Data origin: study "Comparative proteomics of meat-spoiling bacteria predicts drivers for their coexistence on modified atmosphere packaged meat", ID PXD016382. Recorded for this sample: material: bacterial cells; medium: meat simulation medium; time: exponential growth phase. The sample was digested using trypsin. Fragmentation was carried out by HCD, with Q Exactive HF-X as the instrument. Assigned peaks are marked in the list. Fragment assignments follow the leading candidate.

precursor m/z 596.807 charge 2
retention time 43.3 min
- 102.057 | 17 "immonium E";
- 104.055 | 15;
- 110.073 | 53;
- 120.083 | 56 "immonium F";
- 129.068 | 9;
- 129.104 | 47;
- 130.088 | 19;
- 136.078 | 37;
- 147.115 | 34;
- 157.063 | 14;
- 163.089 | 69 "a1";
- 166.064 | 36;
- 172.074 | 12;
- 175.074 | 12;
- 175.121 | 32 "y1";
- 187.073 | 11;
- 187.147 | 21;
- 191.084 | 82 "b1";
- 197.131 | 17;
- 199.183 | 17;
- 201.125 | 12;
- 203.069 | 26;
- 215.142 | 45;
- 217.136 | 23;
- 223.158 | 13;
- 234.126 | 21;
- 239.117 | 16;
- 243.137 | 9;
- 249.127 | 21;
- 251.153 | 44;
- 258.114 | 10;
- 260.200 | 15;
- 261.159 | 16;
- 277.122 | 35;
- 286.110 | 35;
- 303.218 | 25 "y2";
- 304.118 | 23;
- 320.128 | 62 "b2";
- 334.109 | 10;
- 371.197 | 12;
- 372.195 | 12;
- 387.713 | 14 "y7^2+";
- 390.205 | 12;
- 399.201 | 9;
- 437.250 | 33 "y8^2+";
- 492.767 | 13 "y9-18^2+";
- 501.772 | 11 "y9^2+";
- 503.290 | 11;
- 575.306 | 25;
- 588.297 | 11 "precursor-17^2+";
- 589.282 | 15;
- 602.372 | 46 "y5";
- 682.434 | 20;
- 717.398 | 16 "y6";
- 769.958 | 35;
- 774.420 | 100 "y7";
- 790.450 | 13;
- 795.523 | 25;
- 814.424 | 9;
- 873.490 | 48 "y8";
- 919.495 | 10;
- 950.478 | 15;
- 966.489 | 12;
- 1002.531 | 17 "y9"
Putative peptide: [+43.0058]-FEVGDGIEKR
Confidence: good, 90%
Other possibilities: n/a
PTMs: carbamylation on the N-terminus
Formula: C51H81N15O18
Calculated mass: 1191.5884 Da
Intensity explained: 40%
Cleavages seen: 7 of 9
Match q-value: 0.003
Protein match: Elongation factor Ts (tsf, A0AAW9JZS4)
Organism: Carnobacterium maltaromaticum
Observed mass: 1191.599 Da
Stretches of unproven order: G6-E8